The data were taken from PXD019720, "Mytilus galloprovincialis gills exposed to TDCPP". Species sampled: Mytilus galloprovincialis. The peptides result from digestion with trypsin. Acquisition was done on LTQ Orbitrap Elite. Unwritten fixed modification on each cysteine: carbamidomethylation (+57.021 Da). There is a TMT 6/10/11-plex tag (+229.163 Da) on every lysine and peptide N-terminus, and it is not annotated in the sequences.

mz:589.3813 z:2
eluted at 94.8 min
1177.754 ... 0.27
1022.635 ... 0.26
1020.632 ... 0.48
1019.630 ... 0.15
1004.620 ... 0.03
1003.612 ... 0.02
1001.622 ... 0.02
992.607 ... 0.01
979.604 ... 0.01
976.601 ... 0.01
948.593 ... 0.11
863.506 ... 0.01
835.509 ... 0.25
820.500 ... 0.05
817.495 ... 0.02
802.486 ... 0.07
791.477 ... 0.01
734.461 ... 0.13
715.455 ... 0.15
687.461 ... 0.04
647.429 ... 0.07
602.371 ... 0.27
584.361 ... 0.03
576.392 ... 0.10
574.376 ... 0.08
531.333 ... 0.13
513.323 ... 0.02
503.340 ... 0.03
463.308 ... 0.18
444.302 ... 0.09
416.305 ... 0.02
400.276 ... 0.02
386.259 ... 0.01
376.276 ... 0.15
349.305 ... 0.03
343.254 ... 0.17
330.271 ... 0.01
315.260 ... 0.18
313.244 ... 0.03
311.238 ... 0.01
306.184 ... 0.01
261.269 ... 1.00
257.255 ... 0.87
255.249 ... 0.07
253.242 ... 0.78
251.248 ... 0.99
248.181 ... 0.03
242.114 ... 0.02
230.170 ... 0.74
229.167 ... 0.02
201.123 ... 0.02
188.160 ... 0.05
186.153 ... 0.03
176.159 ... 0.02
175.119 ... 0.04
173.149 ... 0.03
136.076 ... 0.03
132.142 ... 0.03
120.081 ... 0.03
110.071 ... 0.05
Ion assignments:
* 376.28 = y1
* 463.31 = y2
* 576.39 = y3
* 647.43 = y4
* 734.46 = y5
* 835.51 = y6
* 343.25 = b1
* 444.30 = b2
* 531.33 = b3
* 602.37 = b4
* 715.46 = b5
* 802.49 = b6
* 817.50 = y6-H2O
* 513.32 = b3-H2O
* 584.36 = b4-H2O
* 315.26 = a1
* 416.31 = a2
* 503.34 = a3
* 574.38 = a4
* 687.46 = a5
* 1177.75 = parent
* 230.17 = intact tag
Interpretation: LTSAISK
How sure: 0.99
Mods: only the fixed ones | Formula: C47[13C]8H98N10[15N]2O15 | Mass error: -0.3 ppm | Matched intensity: 37% | Cleavages seen: 6 of 6 | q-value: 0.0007 | Observed mass: 1176.748 Da